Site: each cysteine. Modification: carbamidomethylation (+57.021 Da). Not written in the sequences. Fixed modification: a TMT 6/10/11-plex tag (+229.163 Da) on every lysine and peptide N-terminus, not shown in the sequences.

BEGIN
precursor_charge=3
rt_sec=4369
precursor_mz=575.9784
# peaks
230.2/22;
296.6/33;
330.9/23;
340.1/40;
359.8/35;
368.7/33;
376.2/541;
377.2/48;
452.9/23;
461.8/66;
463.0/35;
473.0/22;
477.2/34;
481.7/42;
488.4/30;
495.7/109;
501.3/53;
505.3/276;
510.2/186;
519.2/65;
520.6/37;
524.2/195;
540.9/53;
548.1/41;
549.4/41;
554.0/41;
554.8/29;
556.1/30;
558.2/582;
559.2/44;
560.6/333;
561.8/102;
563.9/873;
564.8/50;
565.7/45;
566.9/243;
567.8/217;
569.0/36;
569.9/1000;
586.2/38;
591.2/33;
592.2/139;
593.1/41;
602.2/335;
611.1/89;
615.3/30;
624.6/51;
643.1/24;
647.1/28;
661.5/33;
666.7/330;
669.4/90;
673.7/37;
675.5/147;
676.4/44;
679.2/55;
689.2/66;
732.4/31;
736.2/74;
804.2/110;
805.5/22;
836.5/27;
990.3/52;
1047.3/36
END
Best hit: LQAFDWGSSEK
P(correct): 99%
Mods: only the fixed ones; Calculated mass: 1724.9139 Da; Share of listed intensity explained: 52%; Bond coverage: 7 of 10; Source protein: Lysosomal acid lipase/cholesteryl ester hydrolase (Lipa, Q9Z0M5); Residues: 303-313; Precursor neutral mass: 1724.913 Da; Order not fixed by the main ion series: L1-F4
Annotation: y(4)²⁺ (340.1) | y(5)²⁺ (368.7) | y(1) (376.2) | y(1) 13C (377.2) | y(6)²⁺ (461.8) | b(6)²⁺ (495.7) | y(2) (505.3) | y(7)-H2O²⁺ (510.2) | y(7)²⁺ (519.2) | b(7)²⁺ or b(3)-H2O (524.2) | prec-H2O³⁺ (569.9) | y(3) (592.2) | y(3) 13C (593.1) | b(9)-H2O²⁺ (602.2) | b(9)²⁺ (611.1) | b(10)-H2O²⁺ (666.7) | b(10)²⁺ (675.5) | y(4) (679.2) | b(4) (689.2) | y(5) (736.2) | b(5) (804.2) | b(7) (1047.3)

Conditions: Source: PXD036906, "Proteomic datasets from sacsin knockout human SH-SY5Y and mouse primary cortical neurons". Species of origin: Mus musculus. Digestion protease: trypsin. The method of fragmentation was CID. The fragment scans are low resolution (about ±0.5 m/z).